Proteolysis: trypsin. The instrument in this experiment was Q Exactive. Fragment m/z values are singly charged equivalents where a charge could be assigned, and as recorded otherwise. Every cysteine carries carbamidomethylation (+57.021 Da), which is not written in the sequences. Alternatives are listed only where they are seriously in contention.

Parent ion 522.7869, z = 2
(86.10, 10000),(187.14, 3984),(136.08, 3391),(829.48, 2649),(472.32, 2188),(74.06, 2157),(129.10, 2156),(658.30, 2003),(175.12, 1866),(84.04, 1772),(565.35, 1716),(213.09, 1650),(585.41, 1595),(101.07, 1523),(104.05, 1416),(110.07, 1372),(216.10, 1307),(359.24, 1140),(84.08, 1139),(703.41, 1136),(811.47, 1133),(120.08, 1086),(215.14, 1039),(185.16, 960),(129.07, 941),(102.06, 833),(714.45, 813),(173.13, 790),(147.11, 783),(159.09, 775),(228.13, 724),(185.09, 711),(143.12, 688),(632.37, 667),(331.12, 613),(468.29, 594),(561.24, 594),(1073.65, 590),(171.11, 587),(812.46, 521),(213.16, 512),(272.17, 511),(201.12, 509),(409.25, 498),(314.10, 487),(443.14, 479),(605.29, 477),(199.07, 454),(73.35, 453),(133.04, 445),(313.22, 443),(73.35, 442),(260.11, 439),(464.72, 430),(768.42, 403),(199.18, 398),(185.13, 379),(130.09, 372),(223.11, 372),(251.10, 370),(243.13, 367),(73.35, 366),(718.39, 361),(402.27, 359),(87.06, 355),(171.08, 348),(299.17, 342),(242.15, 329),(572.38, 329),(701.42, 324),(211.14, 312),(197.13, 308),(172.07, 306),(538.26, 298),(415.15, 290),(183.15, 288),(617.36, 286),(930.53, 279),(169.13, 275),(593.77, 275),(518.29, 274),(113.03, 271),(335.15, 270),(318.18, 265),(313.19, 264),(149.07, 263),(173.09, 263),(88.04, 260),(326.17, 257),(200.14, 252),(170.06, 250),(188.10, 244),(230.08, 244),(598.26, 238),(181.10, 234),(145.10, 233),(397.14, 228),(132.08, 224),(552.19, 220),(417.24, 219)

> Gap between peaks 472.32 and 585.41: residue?
The separation is 113.09, consistent with leucine or isoleucine (L/I) at residue mass 113.08.

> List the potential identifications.
TNDEIIAIR, 0.99

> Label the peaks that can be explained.
y1 = 175.12, y3 = 359.24, y4 = 472.32, y5 = 585.41, y6 = 714.45, y7 = 829.48, b2 = 216.10, b3 = 331.12, y7-H2O = 811.47, y7-NH3 = 812.46, b2-NH3 = 199.07, b3-NH3 = 314.10, b4-NH3 = 443.14, a1 = 74.06, a2 = 188.10, immonium E-H2O = 84.04, immonium L/I = 86.10, immonium N = 87.06, immonium D = 88.04, immonium E = 102.06